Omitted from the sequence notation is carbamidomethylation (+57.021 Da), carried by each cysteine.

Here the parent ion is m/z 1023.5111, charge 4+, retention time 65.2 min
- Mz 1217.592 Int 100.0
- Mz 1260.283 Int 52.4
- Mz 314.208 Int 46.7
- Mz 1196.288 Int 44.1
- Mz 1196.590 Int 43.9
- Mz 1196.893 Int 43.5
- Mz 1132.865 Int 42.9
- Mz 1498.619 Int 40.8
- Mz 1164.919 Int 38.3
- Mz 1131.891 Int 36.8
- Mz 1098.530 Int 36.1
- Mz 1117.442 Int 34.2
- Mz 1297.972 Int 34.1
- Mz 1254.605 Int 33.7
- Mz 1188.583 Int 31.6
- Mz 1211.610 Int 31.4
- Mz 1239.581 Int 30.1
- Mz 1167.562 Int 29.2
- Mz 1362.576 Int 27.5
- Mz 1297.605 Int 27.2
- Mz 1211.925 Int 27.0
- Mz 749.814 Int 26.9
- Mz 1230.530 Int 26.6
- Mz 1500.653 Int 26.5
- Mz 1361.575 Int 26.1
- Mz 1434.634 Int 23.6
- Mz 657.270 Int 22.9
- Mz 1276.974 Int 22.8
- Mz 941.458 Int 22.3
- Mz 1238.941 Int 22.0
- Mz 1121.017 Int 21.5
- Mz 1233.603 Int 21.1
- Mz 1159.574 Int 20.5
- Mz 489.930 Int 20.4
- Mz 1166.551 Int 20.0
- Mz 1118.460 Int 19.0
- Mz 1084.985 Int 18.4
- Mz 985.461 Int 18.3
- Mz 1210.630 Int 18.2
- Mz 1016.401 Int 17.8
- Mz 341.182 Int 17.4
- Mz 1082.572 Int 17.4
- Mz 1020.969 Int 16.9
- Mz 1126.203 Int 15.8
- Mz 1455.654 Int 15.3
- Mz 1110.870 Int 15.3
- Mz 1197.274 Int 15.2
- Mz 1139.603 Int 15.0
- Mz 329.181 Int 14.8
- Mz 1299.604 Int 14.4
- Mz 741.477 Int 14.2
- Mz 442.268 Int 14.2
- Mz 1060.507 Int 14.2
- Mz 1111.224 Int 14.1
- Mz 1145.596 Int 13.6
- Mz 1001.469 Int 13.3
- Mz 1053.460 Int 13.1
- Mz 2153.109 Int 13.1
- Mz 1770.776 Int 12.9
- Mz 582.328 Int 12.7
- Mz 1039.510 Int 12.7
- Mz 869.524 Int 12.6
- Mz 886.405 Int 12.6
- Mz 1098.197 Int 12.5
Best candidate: SIIQSAVTLLRPEDSELAQAAQSAIHMLTTEEYGM(ox)DR (prob. 60%); or other (prob. 40%)
Precursor neutral mass: 4090.015 Da
Matched peaks:
657.270 → y5
1016.401 → y8
1117.442 → y9
1230.530 → y10
1361.575 → y11
1498.619 → y12
749.814 → y12^2+
314.208 → b3
442.268 → b4
1145.596 → b32^3+
1434.634 → y12-64
1167.562 → y21-18^2+
582.328 → b6-18
1362.576 → y11 M+1

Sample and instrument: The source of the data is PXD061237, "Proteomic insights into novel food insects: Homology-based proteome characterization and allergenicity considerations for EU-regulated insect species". The sample: material: dried whole insect powder. Protease: trypsin. The mass spectrometer was Q Exactive HF.